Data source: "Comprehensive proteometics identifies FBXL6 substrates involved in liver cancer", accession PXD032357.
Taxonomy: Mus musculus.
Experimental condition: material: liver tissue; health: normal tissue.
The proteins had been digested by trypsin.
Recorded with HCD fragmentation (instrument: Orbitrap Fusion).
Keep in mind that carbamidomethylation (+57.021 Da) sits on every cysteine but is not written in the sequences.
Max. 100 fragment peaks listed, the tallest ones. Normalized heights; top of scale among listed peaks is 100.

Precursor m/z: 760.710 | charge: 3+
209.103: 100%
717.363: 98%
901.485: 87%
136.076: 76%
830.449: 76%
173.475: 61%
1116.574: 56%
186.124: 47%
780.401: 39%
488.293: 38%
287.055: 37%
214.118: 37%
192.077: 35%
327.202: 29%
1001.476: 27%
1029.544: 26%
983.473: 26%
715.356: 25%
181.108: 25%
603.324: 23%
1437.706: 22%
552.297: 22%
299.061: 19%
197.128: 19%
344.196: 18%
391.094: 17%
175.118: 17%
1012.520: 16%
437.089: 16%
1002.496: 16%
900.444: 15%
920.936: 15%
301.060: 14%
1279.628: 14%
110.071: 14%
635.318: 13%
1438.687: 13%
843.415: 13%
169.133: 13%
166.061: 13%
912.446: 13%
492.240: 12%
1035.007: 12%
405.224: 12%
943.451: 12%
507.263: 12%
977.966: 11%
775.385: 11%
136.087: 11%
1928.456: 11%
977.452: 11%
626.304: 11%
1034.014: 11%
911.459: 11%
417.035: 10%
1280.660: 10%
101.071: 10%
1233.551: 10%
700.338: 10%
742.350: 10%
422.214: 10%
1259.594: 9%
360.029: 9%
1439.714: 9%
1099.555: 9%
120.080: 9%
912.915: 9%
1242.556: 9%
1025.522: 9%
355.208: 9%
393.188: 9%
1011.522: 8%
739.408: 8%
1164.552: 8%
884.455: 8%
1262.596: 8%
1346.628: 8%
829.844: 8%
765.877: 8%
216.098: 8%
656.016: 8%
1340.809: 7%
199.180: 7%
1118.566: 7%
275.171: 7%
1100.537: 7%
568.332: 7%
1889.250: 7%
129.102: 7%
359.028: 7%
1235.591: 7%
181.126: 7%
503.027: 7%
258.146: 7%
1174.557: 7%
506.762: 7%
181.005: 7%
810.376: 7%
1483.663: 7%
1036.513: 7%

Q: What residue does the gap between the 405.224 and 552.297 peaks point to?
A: A difference of 147.073 is observed; it matches phenylalanine (F), residue mass 147.068.

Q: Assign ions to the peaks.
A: 101.071 imm(Q), 110.071 imm(H), 120.080 imm(F), 136.076 imm(Y), 169.133 internal PV-CO, 175.118 y1, 181.108 a2, 197.128 internal PV, 209.103 b2, 216.098 internal SQ, 344.196 internal PVF, 405.224 b4, 422.214 b7++, 488.293 y3, 492.240 b9-H2O++, 506.762 y8-NH3++, 507.263 internal PVFY, 552.297 b5, 603.324 y4, 635.318 internal PVFYQ, 700.338 y5-NH3, 715.356 b6, 717.363 y5, 830.449 y6, 843.415 b7, 884.455 y7-NH3, 900.444 b8, 901.485 y7, 983.473 b9-H2O, 1001.476 b9, 1011.522 y8-H2O, 1012.520 y8-NH3, 1029.544 y8, 1036.513 y17++, 1099.555 y9-NH3, 1116.574 y9, 1164.552 b10, 1262.596 y10-NH3, 1279.628 y10, 1437.706 y12

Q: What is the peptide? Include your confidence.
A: AHPVFYQGTYSQALNDAK(gg)R - 0.99
Probably co-isolated: NVIIWGNHSSTQYPDVNHAK/3 at m/z 760.71, with 214.118 b2, 327.202 b3, 355.208 y3, 780.401 y7, 1259.594 y11, 1346.628 y12